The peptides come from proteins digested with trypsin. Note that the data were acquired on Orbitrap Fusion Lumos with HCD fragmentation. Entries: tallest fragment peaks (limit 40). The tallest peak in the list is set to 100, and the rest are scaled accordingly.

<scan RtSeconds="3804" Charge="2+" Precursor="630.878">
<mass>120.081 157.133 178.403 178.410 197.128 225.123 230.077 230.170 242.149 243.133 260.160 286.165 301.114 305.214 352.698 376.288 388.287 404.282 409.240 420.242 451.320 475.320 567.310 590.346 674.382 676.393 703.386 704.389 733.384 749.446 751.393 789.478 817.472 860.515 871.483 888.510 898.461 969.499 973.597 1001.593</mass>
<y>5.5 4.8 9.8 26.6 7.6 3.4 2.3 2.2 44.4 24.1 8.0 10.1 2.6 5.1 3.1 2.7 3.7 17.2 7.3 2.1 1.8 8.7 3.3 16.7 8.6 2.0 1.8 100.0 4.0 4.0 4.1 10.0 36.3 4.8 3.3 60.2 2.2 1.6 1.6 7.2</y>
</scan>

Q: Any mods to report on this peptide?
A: Affirmative: a TMTpro tag on the N-terminus.

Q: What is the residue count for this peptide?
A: The peptide is 9 residues long.

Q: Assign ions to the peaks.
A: 230.077 (internal DN), 242.149 (y(2)-H2O), 243.133 (y(2)-NH3), 260.160 (y(2)), 301.114 (internal ADN), 305.214 (intact tag), 376.288 (a(1)), 404.282 (b(1)), 475.320 (b(2)), 590.346 (b(3)), 676.393 (a(4)), 704.389 (b(4)), 789.478 (a(5)), 817.472 (b(5)), 860.515 (a(6)), 871.483 (b(6)-NH3), 888.510 (b(6)), 973.597 (a(7)), 1001.593 (b(7))

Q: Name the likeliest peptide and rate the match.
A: [TMTpro]-VADNLAIQL
Confidence: 0.99